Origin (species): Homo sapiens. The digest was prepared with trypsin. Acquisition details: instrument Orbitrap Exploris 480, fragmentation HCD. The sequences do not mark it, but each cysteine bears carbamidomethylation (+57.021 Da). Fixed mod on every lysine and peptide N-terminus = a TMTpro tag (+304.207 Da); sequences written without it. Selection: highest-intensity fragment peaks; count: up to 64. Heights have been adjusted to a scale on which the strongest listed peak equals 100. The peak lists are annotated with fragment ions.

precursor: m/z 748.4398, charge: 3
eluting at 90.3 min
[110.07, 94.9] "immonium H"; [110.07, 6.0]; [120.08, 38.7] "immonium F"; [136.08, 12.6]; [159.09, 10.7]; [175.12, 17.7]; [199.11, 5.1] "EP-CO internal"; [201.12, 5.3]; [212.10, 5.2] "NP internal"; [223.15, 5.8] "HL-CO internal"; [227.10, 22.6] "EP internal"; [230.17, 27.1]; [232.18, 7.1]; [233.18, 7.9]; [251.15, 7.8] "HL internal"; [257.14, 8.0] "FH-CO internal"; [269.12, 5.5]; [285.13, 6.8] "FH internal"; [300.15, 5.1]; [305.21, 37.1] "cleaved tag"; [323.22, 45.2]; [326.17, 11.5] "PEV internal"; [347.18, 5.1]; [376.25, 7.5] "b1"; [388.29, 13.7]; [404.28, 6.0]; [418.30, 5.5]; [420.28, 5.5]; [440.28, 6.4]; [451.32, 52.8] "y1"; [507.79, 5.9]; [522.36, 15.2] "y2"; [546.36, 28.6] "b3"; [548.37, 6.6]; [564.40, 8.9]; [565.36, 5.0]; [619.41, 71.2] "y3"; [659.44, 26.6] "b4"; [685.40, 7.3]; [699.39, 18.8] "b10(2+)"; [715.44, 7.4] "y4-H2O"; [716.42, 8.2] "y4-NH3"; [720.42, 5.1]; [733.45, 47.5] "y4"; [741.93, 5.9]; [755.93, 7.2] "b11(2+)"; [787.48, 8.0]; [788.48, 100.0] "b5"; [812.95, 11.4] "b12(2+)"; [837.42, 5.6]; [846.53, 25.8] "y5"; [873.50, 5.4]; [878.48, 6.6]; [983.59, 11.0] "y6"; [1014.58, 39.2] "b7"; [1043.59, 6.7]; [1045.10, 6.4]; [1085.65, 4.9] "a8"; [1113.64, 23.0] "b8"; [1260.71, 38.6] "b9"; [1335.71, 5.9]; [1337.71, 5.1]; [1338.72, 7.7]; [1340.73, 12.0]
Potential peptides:
1. AGLLEPEVFHLNPAK (almost certain)
Elemental formula: C92[13C]14H169N21[15N]4O27
Calculated monoisotopic mass: 2242.2971 Da
Precursor mass error: +0.2 ppm
Matched intensity: 72%
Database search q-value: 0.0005
Organism: Homo sapiens